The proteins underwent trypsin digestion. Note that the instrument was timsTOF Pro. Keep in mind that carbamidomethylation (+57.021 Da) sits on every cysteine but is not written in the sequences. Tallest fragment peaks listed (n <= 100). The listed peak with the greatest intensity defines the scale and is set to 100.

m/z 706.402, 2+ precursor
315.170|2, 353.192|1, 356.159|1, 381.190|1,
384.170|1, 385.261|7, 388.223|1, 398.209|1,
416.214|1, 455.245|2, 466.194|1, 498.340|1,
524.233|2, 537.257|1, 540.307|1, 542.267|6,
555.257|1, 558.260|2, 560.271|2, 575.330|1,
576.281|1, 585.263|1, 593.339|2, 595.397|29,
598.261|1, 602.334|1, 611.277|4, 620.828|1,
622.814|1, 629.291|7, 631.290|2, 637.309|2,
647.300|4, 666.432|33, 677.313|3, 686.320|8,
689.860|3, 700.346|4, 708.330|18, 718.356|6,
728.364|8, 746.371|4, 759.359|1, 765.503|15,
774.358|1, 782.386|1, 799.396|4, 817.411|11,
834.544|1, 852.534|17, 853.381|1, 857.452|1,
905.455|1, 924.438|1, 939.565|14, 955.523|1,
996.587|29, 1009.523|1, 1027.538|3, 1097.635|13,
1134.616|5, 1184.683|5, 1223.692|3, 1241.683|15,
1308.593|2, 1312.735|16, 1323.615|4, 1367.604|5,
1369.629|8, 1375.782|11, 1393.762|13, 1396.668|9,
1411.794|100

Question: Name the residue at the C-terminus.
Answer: R, arginine.

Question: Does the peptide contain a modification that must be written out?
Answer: Negative.

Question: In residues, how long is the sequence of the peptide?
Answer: 15 residues in total.

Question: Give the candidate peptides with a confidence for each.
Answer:
- VAGSTGSSVAPLPIR | 99%

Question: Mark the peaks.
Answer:
b4	315.170
y3	385.261
a5	388.223
b5-H2O	398.209
b5	416.214
y4	498.340
y11-H2O^2	540.307
b7-H2O	542.267
b7	560.271
y5	595.397
b8-H2O	629.291
b8	647.300
y6	666.432
b9-H2O	728.364
b9	746.371
y7	765.503
b10-H2O	799.396
b10	817.411
y8	852.534
y9	939.565
y10	996.587
b12-H2O	1009.523
b12	1027.538
y11	1097.635
y12	1184.683
y13-H2O	1223.692
y13	1241.683
y14	1312.735
precursor	1411.794